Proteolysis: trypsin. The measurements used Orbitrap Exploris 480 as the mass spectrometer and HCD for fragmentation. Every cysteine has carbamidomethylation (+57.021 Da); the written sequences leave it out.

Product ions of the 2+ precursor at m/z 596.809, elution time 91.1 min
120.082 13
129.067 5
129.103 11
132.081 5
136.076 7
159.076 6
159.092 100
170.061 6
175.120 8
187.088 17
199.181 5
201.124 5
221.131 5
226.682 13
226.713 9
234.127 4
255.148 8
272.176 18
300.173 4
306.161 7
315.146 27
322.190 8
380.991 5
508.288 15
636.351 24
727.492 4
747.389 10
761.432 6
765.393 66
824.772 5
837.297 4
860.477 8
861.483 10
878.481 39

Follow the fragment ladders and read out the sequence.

Precursor neutral mass is 1191.603 Da (m/z 596.809, charge state 2+).

Take water plus a proton (19.018) as the start and read the y series from the C-terminus:
y1 175.120: +156.102 = R
y2 322.190: +147.070 = F
y? 508.288: +186.098 = a gap consistent with W, or S + V
y? 636.351: +128.063 = Q
y? 765.393: +129.042 = E
y? 878.481: +113.088 = L/I
End of the y ladder to MH+: 314.13 = a gap consistent with Q + W

b ions read from the N-terminal end; the starting point is a proton (1.007):
b? 129.067: +128.060 = a gap consistent with Q, or A + G
b? 315.146: +186.079 = W

The steps fix [128.060]WLEQ[186.098]FR, where a mass stands for residues that they leave open. L is written for L/I.

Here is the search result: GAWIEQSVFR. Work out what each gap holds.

GA accounts for the 128.060 gap (calc. 128.059).
SV accounts for the 186.098 gap (calc. 186.100).
The whole peptide comes to 1191.604 Da, against 1191.603 measured.

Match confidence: 0.99
Assignments:
ion	m/z
imm W	159.09
y6	765.39
y7	878.48
b3	315.15
y5	636.35
internal WI-CO	272.18
y4	508.29
imm F	120.08
y6-H2O	747.39
y7-H2O	860.48
y1	175.12
y2	322.19
b2	129.07
internal WI	300.17